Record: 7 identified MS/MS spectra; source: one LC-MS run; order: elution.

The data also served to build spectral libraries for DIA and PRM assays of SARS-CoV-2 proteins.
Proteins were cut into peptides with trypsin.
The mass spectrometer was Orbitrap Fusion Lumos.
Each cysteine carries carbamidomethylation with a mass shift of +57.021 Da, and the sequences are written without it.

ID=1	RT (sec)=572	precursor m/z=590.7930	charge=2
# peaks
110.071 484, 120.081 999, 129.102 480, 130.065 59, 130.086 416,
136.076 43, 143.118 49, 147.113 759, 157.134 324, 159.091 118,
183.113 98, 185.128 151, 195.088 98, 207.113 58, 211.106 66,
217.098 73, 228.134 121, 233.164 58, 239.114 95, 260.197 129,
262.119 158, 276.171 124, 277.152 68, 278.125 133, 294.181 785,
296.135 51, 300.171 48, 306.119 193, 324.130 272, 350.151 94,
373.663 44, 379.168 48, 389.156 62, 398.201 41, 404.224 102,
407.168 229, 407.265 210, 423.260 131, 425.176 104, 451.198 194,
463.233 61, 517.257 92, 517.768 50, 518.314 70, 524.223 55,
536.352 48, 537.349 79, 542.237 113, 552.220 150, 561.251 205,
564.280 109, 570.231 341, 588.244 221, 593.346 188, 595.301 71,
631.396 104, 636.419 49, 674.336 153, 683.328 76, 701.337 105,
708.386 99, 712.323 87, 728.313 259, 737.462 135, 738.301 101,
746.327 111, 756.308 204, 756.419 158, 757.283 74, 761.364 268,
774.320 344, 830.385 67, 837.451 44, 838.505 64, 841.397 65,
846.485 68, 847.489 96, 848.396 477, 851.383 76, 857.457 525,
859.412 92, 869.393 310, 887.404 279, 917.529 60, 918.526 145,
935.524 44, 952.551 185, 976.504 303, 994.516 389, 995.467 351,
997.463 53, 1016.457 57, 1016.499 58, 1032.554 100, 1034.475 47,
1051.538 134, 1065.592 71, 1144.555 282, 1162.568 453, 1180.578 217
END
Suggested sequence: EGHTYWLFK
Estimated confidence: secure
Lower-ranked matches: nothing close
Mods: none | Calculated monoisotopic mass: 1179.5713 Da | Bonds covered: 8 of 8
Ion assignments:
147.113 → y1
294.181 → y2
407.265 → y3
593.346 → y4
857.457 → y6
994.516 → y7
1051.538 → y8
324.130 → b3
425.176 → b4
588.244 → b5
774.320 → b6
887.404 → b7
1034.475 → b8
129.102 → y1-H2O
130.086 → y1-NH3
276.171 → y2-H2O
277.152 → y2-NH3
976.504 → y7-H2O
306.119 → b3-H2O
407.168 → b4-H2O
570.231 → b5-H2O
756.308 → b6-H2O
869.393 → b7-H2O
1016.457 → b8-H2O
296.135 → a3
746.327 → a6
859.412 → a7
1180.578 → parent
195.088 → internal GH
239.114 → internal HT
300.171 → internal WL
350.151 → internal YW
451.198 → internal TYW
463.233 → internal YWL
564.280 → internal TYWL
110.071 → imm. H
120.081 → imm. F
136.076 → imm. Y
159.091 → imm. W

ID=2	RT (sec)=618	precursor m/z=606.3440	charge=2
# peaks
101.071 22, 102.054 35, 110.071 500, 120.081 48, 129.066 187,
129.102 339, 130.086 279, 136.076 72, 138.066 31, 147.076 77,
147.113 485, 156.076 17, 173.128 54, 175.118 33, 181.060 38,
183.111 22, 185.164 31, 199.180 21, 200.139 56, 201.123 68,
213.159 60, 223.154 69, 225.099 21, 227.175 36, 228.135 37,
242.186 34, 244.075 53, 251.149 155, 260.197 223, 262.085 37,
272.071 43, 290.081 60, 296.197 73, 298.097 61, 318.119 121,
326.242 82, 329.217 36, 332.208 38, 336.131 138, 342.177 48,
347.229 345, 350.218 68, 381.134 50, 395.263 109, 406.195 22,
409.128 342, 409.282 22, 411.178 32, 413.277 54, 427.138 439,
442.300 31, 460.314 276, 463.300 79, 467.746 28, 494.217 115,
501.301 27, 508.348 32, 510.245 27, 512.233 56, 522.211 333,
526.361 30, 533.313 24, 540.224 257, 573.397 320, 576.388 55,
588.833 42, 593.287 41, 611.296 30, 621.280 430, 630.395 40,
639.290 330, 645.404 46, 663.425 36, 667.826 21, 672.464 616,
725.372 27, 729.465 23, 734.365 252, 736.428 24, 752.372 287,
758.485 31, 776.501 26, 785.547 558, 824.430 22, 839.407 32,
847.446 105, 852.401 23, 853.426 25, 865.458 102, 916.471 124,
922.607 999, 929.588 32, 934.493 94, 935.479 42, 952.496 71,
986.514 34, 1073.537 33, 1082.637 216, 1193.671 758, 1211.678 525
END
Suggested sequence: ECHLVILSLK
Estimated confidence: secure
Lower-ranked matches: nothing close
Mods: only the fixed ones | Calculated monoisotopic mass: 1210.6744 Da | Bonds covered: 9 of 9
Ion assignments:
147.113 → y1
260.197 → y2
347.229 → y3
460.314 → y4
573.397 → y5
672.464 → y6
785.547 → y7
922.607 → y8
1082.637 → y9
290.081 → b2
427.138 → b3
540.224 → b4
639.290 → b5
752.372 → b6
865.458 → b7
952.496 → b8
129.102 → y1-H2O
130.086 → y1-NH3
242.186 → y2-H2O
329.217 → y3-H2O
442.300 → y4-H2O
533.313 → y9-NH3²⁺
272.071 → b2-H2O
409.128 → b3-H2O
522.211 → b4-H2O
621.280 → b5-H2O
734.365 → b6-H2O
847.446 → b7-H2O
467.746 → b8-H2O²⁺
102.054 → a1
262.085 → a2
611.296 → a5
1211.678 → parent
173.128 → internal LS-CO
183.111 → internal LS-H2O
185.164 → internal LV-CO
199.180 → internal IL-CO
201.123 → internal LS
213.159 → internal LV
223.154 → internal HL-CO
227.175 → internal IL
251.149 → internal HL
298.097 → internal CH
326.242 → internal LVI
350.218 → internal HLV
411.178 → internal CHL
413.277 → internal VILS
463.300 → internal HLVI
510.245 → internal CHLV
110.071 → imm. H

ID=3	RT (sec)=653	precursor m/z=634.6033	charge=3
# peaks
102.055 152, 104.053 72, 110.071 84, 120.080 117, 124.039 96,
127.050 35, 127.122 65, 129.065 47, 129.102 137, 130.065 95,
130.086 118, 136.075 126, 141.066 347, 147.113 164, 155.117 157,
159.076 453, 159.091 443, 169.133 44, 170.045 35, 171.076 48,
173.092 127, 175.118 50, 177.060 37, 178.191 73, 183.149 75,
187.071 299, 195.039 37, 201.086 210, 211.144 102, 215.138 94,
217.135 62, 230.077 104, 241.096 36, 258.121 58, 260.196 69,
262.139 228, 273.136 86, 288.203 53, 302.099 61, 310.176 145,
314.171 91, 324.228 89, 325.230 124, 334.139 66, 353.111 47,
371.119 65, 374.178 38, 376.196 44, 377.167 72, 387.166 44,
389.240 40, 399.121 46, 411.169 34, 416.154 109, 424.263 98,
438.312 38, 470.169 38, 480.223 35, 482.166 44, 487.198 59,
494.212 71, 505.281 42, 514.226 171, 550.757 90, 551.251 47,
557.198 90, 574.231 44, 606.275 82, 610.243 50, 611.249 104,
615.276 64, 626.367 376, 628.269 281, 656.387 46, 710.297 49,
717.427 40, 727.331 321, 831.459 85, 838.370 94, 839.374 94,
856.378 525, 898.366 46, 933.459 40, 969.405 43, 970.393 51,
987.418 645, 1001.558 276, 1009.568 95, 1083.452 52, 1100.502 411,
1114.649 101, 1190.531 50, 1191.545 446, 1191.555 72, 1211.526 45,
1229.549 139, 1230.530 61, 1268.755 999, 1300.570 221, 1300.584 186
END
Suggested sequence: GEDNWAELMEVNHDDK
Estimated confidence: secure
Lower-ranked matches: nothing close
Mods: none | Calculated monoisotopic mass: 1900.7898 Da | Bonds covered: 13 of 15
Ion assignments:
147.113 → y1
262.139 → y2
377.167 → y3
514.226 → y4
628.269 → y5
727.331 → y6
856.378 → y7
987.418 → y8
494.212 → y8²⁺
1100.502 → y9
550.757 → y9²⁺
1229.549 → y10
615.276 → y10²⁺
1300.584 → y11
187.071 → b2
302.099 → b3
129.102 → y1-H2O
130.086 → y1-NH3
611.249 → y5-NH3
838.370 → y7-H2O
969.405 → y8-H2O
970.393 → y8-NH3
1211.526 → y10-H2O
606.275 → y10-H2O²⁺
898.366 → b8-NH3
159.076 → a2
173.092 → internal AE-CO
201.086 → internal AE
230.077 → internal DN
258.121 → internal WA
314.171 → internal AEL
387.166 → internal WAE
416.154 → internal DNW
102.055 → imm. E
104.053 → imm. M
110.071 → imm. H
159.091 → imm. W
839.374 → y7-H2O+i

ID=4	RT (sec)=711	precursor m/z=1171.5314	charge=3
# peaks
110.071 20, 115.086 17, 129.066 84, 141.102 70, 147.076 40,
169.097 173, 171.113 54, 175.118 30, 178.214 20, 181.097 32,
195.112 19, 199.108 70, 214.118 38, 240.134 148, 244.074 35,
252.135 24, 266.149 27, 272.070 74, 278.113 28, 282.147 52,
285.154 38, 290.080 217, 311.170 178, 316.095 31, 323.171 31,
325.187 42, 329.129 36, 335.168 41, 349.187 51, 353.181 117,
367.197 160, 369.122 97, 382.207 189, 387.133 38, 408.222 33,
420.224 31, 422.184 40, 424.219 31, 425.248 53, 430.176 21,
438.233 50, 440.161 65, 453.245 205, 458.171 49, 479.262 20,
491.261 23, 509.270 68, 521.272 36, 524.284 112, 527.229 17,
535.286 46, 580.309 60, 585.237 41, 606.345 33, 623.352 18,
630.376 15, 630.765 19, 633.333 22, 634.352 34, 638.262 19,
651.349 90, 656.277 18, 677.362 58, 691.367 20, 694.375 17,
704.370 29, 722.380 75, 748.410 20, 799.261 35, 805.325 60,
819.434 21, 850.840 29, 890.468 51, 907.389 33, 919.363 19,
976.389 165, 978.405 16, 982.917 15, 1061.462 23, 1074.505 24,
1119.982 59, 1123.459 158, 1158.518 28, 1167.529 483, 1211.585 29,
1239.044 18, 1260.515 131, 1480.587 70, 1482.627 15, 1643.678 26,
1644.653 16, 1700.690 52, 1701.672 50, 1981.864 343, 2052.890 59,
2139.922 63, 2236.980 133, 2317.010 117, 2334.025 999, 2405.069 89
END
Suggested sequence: ECPAPTPAAAAAAPPSAPALGYGYHFGNGYYSCR
Estimated confidence: secure
Lower-ranked matches: nothing close
Mods: only the fixed ones | Calculated monoisotopic mass: 3511.5714 Da | Bonds covered: 22 of 33
Ion assignments:
175.118 → y1
422.184 → y3
585.237 → y4
805.325 → y6
919.363 → y7
976.389 → y8
1123.459 → y9
1260.515 → y10
630.765 → y10²⁺
1480.587 → y12
1643.678 → y13
1700.690 → y14
850.840 → y14²⁺
907.389 → y15²⁺
1981.864 → y17
2052.890 → y18
2139.922 → y19
2236.980 → y20
2334.025 → y21
1167.529 → y21²⁺
2405.069 → y22
290.080 → b2
387.133 → b3
458.171 → b4
656.277 → b6
982.917 → y17-NH3²⁺
1061.462 → y19-H2O²⁺
2317.010 → y21-NH3
1158.518 → y21-H2O²⁺
272.070 → b2-H2O
369.122 → b3-H2O
440.161 → b4-H2O
638.262 → b6-H2O
430.176 → a4
141.102 → internal PA-CO
169.097 → internal PA
171.113 → internal LG
181.097 → internal PT-H2O
195.112 → internal PP
199.108 → internal PT
214.118 → internal AAA
240.134 → internal PAA
266.149 → internal PAP
278.113 → internal GYG
285.154 → internal AAAA
311.170 → internal PAAA
329.129 → internal CPA
353.181 → internal APPS
367.197 → internal PAPT
382.207 → internal PAAAA
424.219 → internal PSAPA
438.233 → internal PTPAA
453.245 → internal PAAAAA
509.270 → internal PTPAAA
521.272 → internal PPSAPA
535.286 → internal PAPTPA
110.071 → imm. H

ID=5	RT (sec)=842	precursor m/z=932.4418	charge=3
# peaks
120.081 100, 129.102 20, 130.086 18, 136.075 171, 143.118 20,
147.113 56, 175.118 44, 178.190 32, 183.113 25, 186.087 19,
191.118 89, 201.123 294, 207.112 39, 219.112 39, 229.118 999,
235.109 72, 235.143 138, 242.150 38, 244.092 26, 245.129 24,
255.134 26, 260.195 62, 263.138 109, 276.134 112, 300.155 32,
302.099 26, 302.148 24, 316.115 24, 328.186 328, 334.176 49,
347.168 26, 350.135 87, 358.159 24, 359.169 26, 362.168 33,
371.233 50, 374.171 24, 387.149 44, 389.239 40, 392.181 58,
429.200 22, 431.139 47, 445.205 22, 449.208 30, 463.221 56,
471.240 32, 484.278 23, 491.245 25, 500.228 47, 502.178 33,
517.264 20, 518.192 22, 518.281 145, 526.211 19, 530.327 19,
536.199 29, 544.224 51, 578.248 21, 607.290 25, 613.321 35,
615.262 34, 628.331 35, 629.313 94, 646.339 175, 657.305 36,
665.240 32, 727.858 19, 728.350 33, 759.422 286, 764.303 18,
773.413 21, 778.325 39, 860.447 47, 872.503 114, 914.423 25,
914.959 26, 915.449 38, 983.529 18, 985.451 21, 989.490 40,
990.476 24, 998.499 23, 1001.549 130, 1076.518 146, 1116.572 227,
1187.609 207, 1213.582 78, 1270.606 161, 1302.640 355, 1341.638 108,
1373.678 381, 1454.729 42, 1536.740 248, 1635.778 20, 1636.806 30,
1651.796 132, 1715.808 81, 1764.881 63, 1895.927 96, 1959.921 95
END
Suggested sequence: AFGAGADFVMLGGM(+15.99)LAGHSESGGELIER
Estimated confidence: probable
Lower-ranked matches: nothing close
Mods: oxidation on M14 | Calculated monoisotopic mass: 2794.3055 Da | Bonds covered: 16 of 27
Ion assignments:
175.118 → y1
530.327 → y4
773.413 → y7
860.447 → y8
989.490 → y9
1076.518 → y10
1213.582 → y11
607.290 → y11²⁺
1270.606 → y12
1341.638 → y13
1454.729 → y14
727.858 → y14²⁺
1715.808 → y17
914.959 → y18²⁺
1959.921 → y19
219.112 → b2
276.134 → b3
347.168 → b4
1651.796 → y17-CH4SO
1764.881 → y18-CH4SO
1895.927 → y19-CH4SO
191.118 → a2
120.081 → imm. F

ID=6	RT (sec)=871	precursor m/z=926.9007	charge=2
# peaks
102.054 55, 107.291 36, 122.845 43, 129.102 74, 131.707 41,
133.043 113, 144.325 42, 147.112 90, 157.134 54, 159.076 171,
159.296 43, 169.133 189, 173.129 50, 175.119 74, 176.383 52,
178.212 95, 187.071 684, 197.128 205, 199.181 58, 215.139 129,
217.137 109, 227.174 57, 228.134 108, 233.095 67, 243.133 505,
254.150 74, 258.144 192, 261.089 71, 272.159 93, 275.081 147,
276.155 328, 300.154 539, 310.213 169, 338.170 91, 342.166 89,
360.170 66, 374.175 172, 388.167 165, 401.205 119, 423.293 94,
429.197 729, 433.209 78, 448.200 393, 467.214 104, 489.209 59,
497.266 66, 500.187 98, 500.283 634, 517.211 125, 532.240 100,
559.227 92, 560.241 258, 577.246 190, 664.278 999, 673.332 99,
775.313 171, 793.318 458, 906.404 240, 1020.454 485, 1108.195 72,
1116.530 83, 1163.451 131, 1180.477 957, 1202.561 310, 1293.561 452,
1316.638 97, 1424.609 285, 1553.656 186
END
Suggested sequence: DALEMICNLESEGDEK
Estimated confidence: secure
Lower-ranked matches: nothing close
Mods: only the fixed ones | Calculated monoisotopic mass: 1851.7866 Da | Bonds covered: 13 of 15
Ion assignments:
147.112 → y1
276.155 → y2
448.200 → y4
577.246 → y5
664.278 → y6
793.318 → y7
906.404 → y8
1020.454 → y9
1180.477 → y10
1293.561 → y11
1424.609 → y12
1553.656 → y13
187.071 → b2
300.154 → b3
429.197 → b4
560.241 → b5
129.102 → y1-H2O
258.144 → y2-H2O
775.313 → y7-H2O
1163.451 → y10-NH3
159.076 → a2
272.159 → a3
401.205 → a4
532.240 → a5
215.139 → internal LE-CO
228.134 → internal NL
233.095 → internal EM-CO
243.133 → internal LE
261.089 → internal EM
275.081 → internal CN
374.175 → internal LEM
388.167 → internal ICN
102.054 → imm. E
133.043 → imm. C(cam)

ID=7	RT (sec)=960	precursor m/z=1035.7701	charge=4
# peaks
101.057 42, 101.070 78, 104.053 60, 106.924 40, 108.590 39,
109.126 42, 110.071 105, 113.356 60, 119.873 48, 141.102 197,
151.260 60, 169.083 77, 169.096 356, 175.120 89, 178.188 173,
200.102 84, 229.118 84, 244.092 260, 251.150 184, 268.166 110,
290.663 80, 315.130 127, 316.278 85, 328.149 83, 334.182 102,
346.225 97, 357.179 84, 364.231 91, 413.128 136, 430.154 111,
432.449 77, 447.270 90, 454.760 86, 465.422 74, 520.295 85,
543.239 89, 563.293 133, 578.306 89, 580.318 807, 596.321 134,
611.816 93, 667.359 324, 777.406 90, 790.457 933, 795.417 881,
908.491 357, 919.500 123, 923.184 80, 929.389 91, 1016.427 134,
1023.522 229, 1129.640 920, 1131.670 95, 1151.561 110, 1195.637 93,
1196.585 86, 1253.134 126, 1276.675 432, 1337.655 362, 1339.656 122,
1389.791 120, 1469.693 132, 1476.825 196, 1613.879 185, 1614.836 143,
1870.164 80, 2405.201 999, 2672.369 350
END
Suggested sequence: HLITMAQIDQADMPAVPTEVDSYHSLFPLEPLPPPNR
Estimated confidence: secure
Lower-ranked matches: nothing close
Mods: none | Calculated monoisotopic mass: 4139.0496 Da | Bonds covered: 19 of 36
Ion assignments:
175.120 → y1
580.318 → y5
290.663 → y5²⁺
790.457 → y7
919.500 → y8
1129.640 → y10
1389.791 → y12
1476.825 → y13
1613.879 → y14
2405.201 → y21
2672.369 → y24
251.150 → b2
364.231 → b3
596.321 → b5
667.359 → b6
334.182 → b6²⁺
795.417 → b7
908.491 → b8
454.760 → b8²⁺
1023.522 → b9
611.816 → b11²⁺
1337.655 → b12
563.293 → y5-NH3
346.225 → b3-H2O
447.270 → b4-H2O
578.306 → b5-H2O
777.406 → b7-H2O
141.102 → internal PA-CO
169.096 → internal PA
200.102 → internal AQ
229.118 → internal ID
244.092 → internal DQ
268.166 → internal PAV
315.130 → internal DQA
328.149 → internal PTE
357.179 → internal QID
430.154 → internal DQAD
101.070 → imm. Q
104.053 → imm. M
110.071 → imm. H